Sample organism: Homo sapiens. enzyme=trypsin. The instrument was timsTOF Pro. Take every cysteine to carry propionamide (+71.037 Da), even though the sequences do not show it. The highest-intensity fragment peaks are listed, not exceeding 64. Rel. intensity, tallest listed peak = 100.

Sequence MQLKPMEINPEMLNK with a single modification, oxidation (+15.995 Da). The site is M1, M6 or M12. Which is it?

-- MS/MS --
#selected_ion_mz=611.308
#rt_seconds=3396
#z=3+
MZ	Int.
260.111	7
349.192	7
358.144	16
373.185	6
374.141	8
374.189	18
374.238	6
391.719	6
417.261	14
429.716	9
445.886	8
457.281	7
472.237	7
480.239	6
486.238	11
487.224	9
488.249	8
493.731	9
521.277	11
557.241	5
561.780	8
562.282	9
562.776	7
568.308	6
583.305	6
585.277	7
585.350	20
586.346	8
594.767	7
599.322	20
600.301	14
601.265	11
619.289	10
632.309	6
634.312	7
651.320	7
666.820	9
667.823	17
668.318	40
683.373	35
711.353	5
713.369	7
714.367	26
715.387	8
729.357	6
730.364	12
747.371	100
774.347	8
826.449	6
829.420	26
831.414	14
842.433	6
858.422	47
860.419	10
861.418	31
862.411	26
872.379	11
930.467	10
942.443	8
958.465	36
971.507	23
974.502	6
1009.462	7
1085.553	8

y6 at 747.371, b7 at 858.422 and y7 at 861.418: consistent with M12, not with M6. What is seen for y6 at 747.371, b7 at 858.422 and y7 at 861.418 fits M12 and does not fit M1. The modification lies on M12, hence MQLKPMEINPEM(+15.99)LNK.

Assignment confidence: 99%
Marked peaks: 374.238 (y3 +LNK), 521.277 (y4 +M(+15.99)), 747.371 (y6 +PE), 374.189 (y6(2+)), 861.418 (y7 +N), 974.502 (y8 +I), 730.364 (y12(2+)), 260.111 (b2 +MQ), 373.185 (b3 +L), 858.422 (b7), 429.716 (b7(2+)), 971.507 (b8 +I), 1085.553 (b9 +N), 632.309 (y5-18), 683.373 (y6-64), 729.357 (y6-18), 842.433 (y14-17(2+)), 358.144 (internal-PME), 374.141 (internal-PEM(+15.99)), 486.238 (internal-KPME), 487.224 (internal-PEM(+15.99)L), 601.265 (internal-PEM(+15.99)LN)
Probably mixed in: LRFPAEDEFPDLSAHNNHMAK/4 at m/z 610.54, with 349.192 (y3), 417.261 (b3), 585.350 (b5), 829.420 (b7), 958.465 (b8), 1009.462 (y9)